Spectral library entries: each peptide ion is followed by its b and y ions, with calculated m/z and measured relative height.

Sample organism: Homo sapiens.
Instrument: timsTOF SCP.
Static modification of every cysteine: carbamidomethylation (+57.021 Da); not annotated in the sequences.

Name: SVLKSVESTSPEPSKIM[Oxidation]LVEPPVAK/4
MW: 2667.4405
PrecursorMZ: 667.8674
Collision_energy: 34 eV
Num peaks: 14
414.271 63 y4
428.287 69 b4
511.324 80 y5
515.319 33 b5
614.387 30 b6
620.870 65 y11(2+)
640.366 54 y6
712.913 54 y13(2+)
739.435 100 y7
743.430 54 b7
825.960 64 y15(2+)
869.476 24 y16(2+)
931.509 38 b9
999.554 26 y9

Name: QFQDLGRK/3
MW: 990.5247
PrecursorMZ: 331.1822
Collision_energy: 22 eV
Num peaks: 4
360.235 100 y3
473.319 44 y4
519.220 62 b4
588.346 28 y5

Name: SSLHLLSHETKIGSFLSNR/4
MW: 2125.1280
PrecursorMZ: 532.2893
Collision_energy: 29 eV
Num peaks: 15
289.162 51 y2
376.194 66 y3
425.214 38 b4
438.240 69 b8(2+)
489.278 37 y4
538.298 17 b5
617.333 100 b11(2+)
636.346 57 y5
694.868 52 y12(2+)
723.378 9 y6
738.414 52 b7
780.400 10 y7
875.978 31 b16(2+)
893.484 23 y8
919.494 52 b17(2+)

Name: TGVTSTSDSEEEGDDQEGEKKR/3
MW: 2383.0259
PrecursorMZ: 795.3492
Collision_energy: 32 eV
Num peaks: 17
258.145 48 b3
303.214 57 y2
359.193 92 b4
431.309 34 y3
446.225 33 b5
495.254 52 y8(2+)
547.272 18 b6
581.278 59 y10(2+)
634.304 7 b7
645.800 40 y11(2+)
710.321 100 y12(2+)
875.872 40 y15(2+)
919.388 34 y16(2+)
969.912 47 y17(2+)
1013.428 26 y18(2+)
1063.951 51 y19(2+)
1161.549 68 y10

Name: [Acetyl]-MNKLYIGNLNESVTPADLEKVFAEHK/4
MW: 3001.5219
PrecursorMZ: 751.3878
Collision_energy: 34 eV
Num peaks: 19
284.172 100 y2
484.251 36 y4
494.267 94 y8(2+)
529.280 78 b4
550.809 52 y9(2+)
602.313 25 b10(2+)
608.322 9 y10(2+)
631.320 44 y5
643.841 85 y11(2+)
666.834 37 b11(2+)
692.344 54 b5
692.367 47 y12(2+)
730.388 41 y6
805.428 49 b6
858.483 9 y7
862.449 64 b7
900.462 66 y16(2+)
957.484 55 y17(2+)
976.492 37 b8

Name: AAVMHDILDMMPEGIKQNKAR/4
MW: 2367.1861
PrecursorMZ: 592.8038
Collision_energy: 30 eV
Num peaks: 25
242.150 30 b3
246.156 18 y2
372.727 13 y6(2+)
374.251 8 y3
457.780 12 y8(2+)
483.739 32 b9(2+)
488.294 20 y4
510.249 15 b5
522.301 42 y9(2+)
570.828 100 y10(2+)
616.353 19 y5
625.276 18 b6
636.348 17 y11(2+)
738.360 24 b7
744.448 18 y6
759.382 12 y13(2+)
851.444 3 b8
857.532 16 y7
872.466 12 y15(2+)
914.553 21 y8
966.471 8 b9
998.509 15 y17(2+)
1043.596 8 y9
1097.512 5 b10
1140.648 2 y10

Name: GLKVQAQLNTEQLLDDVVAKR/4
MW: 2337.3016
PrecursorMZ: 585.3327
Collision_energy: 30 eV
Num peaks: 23
299.208 74 b3
303.214 62 y2
374.251 28 y3
398.276 18 b4
401.725 56 y7(2+)
419.761 68 b8(2+)
458.267 61 y8(2+)
473.319 87 y4
514.809 46 y9(2+)
526.335 41 b5
572.388 43 y5
578.838 66 y10(2+)
597.372 84 b6
687.415 33 y6
693.883 45 y12(2+)
725.430 59 b7
750.904 100 y13(2+)
802.442 32 y7
807.446 41 y14(2+)
838.515 49 b8
915.526 28 y8
1028.610 16 y9
1084.605 7 y19(2+)

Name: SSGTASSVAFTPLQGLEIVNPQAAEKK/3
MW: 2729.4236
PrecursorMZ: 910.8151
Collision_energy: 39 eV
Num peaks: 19
333.140 87 b4
404.178 95 b5
475.287 63 y4
491.210 66 b6
546.325 12 y5
578.242 46 b7
677.310 71 b8
698.893 49 y13(2+)
748.347 43 b9
762.923 11 y14(2+)
771.436 37 y7
867.991 58 y16(2+)
885.479 43 y8
895.416 11 b10
918.515 69 y17(2+)
984.547 27 y9
992.049 58 y18(2+)
996.463 43 b11
1027.568 100 y19(2+)

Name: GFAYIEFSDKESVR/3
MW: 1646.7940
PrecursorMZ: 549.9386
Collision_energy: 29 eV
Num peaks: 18
205.097 34 b2
274.187 55 y2
276.134 85 b3
361.219 55 y3
410.712 89 y7(2+)
484.246 46 y8(2+)
490.262 75 y4
548.767 81 y9(2+)
605.309 100 y10(2+)
618.357 32 y5
686.841 59 y11(2+)
722.359 61 y12(2+)
733.384 50 y6
795.894 46 y13(2+)
820.416 55 y7
828.393 80 b7
967.484 20 y8
1096.527 55 y9

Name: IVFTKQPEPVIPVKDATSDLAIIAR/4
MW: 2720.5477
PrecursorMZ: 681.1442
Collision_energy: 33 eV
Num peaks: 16
359.240 49 y3
472.324 44 y4
543.361 100 y5
570.327 60 b10(2+)
573.312 34 y11(2+)
589.371 21 b5
637.359 72 y12(2+)
656.445 10 y6
717.429 53 b6
735.420 100 y14(2+)
814.482 71 b7
858.504 34 y8
932.533 53 b17(2+)
1030.589 11 y10
1067.099 58 y20(2+)
1273.711 50 y12

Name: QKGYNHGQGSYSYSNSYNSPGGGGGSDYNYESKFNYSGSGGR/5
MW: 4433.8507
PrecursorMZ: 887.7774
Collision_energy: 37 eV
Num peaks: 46
232.140 45 y2
289.162 78 y3
314.182 45 b3
364.677 53 b6(2+)
433.215 36 y5
457.217 51 b8(2+)
477.246 35 b4
485.728 48 b9(2+)
520.247 46 y6
529.244 6 b10(2+)
536.762 49 y10(2+)
580.278 47 y11(2+)
591.289 39 b5
610.776 100 b11(2+)
644.799 27 y12(2+)
654.292 43 b12(2+)
683.311 69 y7
726.331 52 y13(2+)
728.347 24 b6
735.823 49 b13(2+)
779.339 74 b14(2+)
783.353 20 y14(2+)
785.369 43 b7
797.354 52 y8
836.361 19 b15(2+)
864.884 51 y15(2+)
879.877 45 b16(2+)
913.427 30 b8
922.398 24 y16(2+)
944.422 46 y9
961.409 30 b17(2+)
970.449 30 b9
994.424 52 y18(2+)
1018.430 56 b18(2+)
1022.935 56 y19(2+)
1051.446 21 y20(2+)
1057.481 24 b10
1061.946 57 b19(2+)
1072.517 56 y10
1079.957 28 y21(2+)
1108.467 14 y22(2+)
1110.473 38 b20(2+)
1156.994 80 y23(2+)
1159.549 15 y11
1200.510 42 y24(2+)
1257.531 40 y25(2+)

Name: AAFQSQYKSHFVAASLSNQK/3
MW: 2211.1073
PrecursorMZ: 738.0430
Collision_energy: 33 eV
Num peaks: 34
275.171 26 y2
290.150 56 b3
389.214 31 y3
418.208 39 b4
459.256 46 y9(2+)
476.246 59 y4
505.241 35 b5
506.248 27 b9(2+)
532.790 49 y10(2+)
574.778 69 b10(2+)
589.330 100 y5
601.320 64 y11(2+)
633.299 34 b6
644.836 24 y12(2+)
648.312 93 b11(2+)
676.362 95 y6
697.846 62 b12(2+)
708.883 24 y13(2+)
733.365 35 b13(2+)
747.400 99 y7
768.883 6 b14(2+)
790.415 58 y14(2+)
796.362 34 b7
818.437 30 y8
854.444 33 y15(2+)
868.941 46 b16(2+)
897.960 48 y16(2+)
912.457 6 b17(2+)
917.505 22 y9
961.990 32 y17(2+)
1011.489 36 b9
1035.524 31 y18(2+)
1064.573 25 y10
1295.617 13 b11